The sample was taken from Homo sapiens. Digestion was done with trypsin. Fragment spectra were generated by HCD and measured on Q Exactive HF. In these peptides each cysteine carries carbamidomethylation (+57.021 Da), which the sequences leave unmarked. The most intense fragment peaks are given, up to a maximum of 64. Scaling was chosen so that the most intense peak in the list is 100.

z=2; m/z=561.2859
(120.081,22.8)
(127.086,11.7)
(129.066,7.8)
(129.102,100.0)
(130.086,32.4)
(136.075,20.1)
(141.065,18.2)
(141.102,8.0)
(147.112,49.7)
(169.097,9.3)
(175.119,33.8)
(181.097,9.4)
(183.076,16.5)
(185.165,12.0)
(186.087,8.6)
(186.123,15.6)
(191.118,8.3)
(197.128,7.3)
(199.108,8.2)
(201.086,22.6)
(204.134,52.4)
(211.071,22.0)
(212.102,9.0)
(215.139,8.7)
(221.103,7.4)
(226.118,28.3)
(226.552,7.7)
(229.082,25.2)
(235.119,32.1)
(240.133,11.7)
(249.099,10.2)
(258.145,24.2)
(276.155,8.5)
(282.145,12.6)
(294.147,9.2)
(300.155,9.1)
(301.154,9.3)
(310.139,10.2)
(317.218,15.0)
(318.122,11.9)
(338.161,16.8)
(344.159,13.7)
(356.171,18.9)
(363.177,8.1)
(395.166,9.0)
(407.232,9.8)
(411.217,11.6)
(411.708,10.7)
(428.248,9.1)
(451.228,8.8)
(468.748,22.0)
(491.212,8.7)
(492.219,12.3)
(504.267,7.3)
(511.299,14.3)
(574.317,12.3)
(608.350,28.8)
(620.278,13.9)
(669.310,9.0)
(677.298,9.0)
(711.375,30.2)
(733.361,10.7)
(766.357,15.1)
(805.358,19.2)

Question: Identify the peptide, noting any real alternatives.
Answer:
1. GGAPQHEQIGK - probable

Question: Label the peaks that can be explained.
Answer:
  147.112 y1
  204.134 y2
  317.218 y3
  574.317 y5
  711.375 y6
  468.748 y8++
  504.267 y9++
  186.087 b3
  677.298 b7
  805.358 b8
  129.102 y1-H2O
  130.086 y1-NH3
  186.123 y2-H2O
  428.248 y4-NH3
  411.217 y7-H2O++
  411.708 y7-NH3++
  226.118 GAP internal
  363.177 PQH internal
  395.166 QHE internal
  492.219 PQHE internal
  620.278 PQHEQ internal
  733.361 PQHEQI internal

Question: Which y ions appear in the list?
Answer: y1, y2, y3, y5, y6, y8 and y9.